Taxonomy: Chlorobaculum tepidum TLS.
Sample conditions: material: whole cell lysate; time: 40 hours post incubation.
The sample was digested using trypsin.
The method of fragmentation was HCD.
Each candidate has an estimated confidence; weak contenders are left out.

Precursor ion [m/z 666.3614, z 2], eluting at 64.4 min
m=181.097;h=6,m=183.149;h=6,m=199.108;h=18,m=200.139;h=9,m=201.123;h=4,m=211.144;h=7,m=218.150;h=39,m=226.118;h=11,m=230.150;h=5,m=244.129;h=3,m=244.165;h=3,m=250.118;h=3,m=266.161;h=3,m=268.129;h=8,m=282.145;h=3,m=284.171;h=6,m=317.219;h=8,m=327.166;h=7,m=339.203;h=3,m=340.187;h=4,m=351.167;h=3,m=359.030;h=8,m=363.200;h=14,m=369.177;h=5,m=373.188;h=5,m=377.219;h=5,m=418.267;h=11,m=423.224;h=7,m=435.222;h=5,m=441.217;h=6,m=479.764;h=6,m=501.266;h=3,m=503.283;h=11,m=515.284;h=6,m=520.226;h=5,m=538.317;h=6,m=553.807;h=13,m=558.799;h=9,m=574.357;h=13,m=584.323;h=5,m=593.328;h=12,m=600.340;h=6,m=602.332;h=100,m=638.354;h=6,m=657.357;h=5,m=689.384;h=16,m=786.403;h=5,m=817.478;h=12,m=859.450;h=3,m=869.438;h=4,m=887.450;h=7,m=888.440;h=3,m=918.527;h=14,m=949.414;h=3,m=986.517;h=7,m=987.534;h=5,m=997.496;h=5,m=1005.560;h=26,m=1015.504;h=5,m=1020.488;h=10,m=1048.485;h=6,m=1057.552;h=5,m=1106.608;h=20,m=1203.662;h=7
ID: GAPTSTKDGVTVAK
Reliability: very high
Mods: none; Bonds covered: 10 of 13; Protein: Chaperonin GroEL (groEL, Q8KF02); Protein positions: 45-58; Neutral mass: 1330.708 Da; Cleavage: one end was not made by the enzyme
Fragment matches:
181.097	internal-PT-H2O
199.108	internal-PT
200.139	y2-H2O
201.123	y2-NH3
218.150	y2
226.118	b3
230.150	internal-TK
244.129	internal-KD
317.219	y3
327.166	b4
418.267	y4
503.283	y10++
515.284	internal-PTSTK
553.807	y11++
574.357	y6
593.328	y12-H2O++
602.332	y12++
657.357	precursor-H2O++
689.384	y7
817.478	y8
918.527	y9
997.496	b11-H2O
1005.560	y10
1015.504	b11
1106.608	y11
1203.662	y12